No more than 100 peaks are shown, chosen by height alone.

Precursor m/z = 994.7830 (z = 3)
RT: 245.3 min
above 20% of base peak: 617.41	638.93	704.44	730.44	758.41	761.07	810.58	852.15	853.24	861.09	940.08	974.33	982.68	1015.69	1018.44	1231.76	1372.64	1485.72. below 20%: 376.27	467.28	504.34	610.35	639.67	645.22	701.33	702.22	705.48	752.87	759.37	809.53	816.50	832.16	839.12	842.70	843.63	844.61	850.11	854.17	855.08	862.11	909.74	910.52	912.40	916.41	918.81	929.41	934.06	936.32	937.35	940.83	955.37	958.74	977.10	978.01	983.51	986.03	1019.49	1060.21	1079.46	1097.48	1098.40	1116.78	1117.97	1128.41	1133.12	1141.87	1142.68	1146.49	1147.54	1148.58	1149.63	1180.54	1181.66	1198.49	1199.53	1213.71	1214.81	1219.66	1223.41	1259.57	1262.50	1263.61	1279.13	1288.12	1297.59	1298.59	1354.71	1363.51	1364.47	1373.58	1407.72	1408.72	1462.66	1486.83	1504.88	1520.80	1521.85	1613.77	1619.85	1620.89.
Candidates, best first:
#1 (tmt)-TFSDEPLEAGMIVTDEPGYYEDGAF [0.90]
Theoretical neutral mass: 2981.3367 Da
Error: -3.2 ppm
Intensity explained: 39%
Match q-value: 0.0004
Source protein: Xaa-Pro aminopeptidase 1 (Xpnpep1, O54975)
Location: 508-532
Organism: Rattus norvegicus
Termini: one end was not made by the enzyme
Residues the ladder does not order: T1-E5, P6-E8, P17-G18, E21-F25
Peak labels: 638.93 (b10++); 701.33 (y6); 702.22 (y6 13C); 704.44 (b11++); 761.07 (b12++); 809.53 (b5); 810.58 (b13++); 852.15 (b14-H2O++); 861.09 (b14++); 1018.44 (y9); 1060.21 (b18++); 1141.87 (b19++); 1147.54 (y10); 1148.58 (b8); 1149.63 (b8 13C); 1219.66 (b9); 1223.41 (b20++); 1262.50 (y11); 1263.61 (y11 13C); 1363.51 (y12); 1364.47 (y12 13C); 1407.72 (b11); 1408.72 (b11 13C); 1462.66 (y13); 1520.80 (b12); 1521.85 (b12 13C); 1619.85 (b13); 1620.89 (b13 13C)

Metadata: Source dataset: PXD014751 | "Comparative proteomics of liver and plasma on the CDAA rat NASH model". This sample is of Rattus norvegicus origin. Recorded for this sample: strain: Han Wistar (RjHan:WI); time: 12 weeks on diet; diet: CDAA and CSAA animals mixed in one TMT plex. The proteins were cleaved with trypsin. How were the spectra acquired? On Orbitrap Fusion Lumos, using CID. MS2 resolution: low (0.5 m/z tolerance).